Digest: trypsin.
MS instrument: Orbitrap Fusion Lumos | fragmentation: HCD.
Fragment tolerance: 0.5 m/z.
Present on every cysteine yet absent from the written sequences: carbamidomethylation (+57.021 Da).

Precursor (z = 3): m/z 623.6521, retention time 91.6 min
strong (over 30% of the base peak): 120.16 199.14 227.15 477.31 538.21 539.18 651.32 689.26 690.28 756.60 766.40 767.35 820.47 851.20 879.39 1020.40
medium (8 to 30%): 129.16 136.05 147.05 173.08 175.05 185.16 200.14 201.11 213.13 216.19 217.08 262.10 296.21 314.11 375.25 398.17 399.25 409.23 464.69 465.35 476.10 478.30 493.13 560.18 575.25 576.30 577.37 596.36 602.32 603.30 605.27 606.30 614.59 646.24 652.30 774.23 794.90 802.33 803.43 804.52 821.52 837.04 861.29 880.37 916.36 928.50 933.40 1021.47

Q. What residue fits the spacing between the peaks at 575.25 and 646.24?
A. The step is 70.99; alanine (A) has residue mass 71.04 and matches it.

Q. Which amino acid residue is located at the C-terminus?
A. Arginine (R).

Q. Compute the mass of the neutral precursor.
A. The neutral mass is 1867.934 Da, from (m/z − 1.00728) × 3.

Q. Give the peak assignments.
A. y1 +R (175.05), y2 +S (262.10), y3 +L (375.25), y4 +Y (538.21), y5 +I (651.32), y6 +D (766.40), y7 +L (879.39), b2 +SK (216.19), b4 +ME (476.10), b5 +V (575.25), b6 +A (646.24), b8 +QS (861.29), Y immonium (136.05), y4 13C (539.18), y5 13C (652.30), y6 13C (767.35), y7 13C (880.37)

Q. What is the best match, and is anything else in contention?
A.
#1 SKMEVAQSELDIYLSR (very strong)

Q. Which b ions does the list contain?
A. b2, b4, b5, b6 and b8.

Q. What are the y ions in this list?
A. y1, y2, y3, y4, y5, y6 and y7.

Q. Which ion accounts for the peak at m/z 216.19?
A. The signal at m/z 216.19 corresponds to b2, namely the first 2 residues (SK), charge 1+.